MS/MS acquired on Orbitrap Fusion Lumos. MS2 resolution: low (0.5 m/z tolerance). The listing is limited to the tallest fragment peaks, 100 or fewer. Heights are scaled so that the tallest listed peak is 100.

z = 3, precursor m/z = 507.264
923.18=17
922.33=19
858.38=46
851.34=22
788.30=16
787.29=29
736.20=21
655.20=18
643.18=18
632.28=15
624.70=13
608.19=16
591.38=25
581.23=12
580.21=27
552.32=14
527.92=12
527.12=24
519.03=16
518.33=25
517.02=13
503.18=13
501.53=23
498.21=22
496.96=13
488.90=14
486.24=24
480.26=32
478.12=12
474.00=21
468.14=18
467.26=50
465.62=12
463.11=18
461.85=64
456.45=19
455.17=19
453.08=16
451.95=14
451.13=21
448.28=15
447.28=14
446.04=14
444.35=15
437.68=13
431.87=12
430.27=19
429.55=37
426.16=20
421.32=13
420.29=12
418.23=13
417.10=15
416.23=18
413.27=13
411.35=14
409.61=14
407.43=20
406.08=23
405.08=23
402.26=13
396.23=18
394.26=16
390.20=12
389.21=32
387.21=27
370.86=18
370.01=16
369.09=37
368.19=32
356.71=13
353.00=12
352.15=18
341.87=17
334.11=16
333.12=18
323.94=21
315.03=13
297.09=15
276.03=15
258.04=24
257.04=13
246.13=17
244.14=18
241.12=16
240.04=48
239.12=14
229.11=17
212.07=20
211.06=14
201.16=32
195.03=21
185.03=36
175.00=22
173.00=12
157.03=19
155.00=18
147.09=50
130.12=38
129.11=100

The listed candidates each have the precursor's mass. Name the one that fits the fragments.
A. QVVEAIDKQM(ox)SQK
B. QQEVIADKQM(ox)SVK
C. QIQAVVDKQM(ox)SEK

Answer: B
Compare the matched b and y ions: 5 for A, 16 for B and 3 for C.

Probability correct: 99%
Annotated peaks:
- 129.11: y1-H2O or b2++
- 147.09: y1
- 229.11: a2 or y2-NH3
- 239.12: b2-H2O
- 246.13: y2
- 257.04: b2
- 333.12: y3
- 369.09: y6++
- 461.85: y8++
- 467.26: b4-H2O
- 468.14: b4-H2O isotope
- 480.26: y4
- 518.33: y9++
- 608.19: y5
- 851.34: y7
- 922.33: y8